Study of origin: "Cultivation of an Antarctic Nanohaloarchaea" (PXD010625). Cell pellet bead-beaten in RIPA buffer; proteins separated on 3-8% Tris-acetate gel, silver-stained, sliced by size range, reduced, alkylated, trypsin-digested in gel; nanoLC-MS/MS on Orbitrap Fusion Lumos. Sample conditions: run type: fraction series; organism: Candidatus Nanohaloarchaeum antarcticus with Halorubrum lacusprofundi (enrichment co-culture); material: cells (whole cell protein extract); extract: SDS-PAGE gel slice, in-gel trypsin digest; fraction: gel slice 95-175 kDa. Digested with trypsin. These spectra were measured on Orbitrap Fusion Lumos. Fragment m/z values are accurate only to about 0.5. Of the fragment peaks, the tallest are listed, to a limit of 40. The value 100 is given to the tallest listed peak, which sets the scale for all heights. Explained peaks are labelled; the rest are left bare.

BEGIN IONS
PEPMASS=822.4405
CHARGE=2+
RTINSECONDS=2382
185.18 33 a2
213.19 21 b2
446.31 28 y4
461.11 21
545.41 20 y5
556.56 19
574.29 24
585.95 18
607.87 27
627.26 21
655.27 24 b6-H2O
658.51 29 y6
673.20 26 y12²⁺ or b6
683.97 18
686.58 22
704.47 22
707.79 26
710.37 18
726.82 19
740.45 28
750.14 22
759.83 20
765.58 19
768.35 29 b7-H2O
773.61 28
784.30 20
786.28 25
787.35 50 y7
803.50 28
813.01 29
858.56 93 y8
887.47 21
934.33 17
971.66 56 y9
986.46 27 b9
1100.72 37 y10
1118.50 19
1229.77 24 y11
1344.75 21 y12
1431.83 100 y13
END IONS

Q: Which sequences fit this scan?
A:
1. VLSDEEIAELVELGK	very high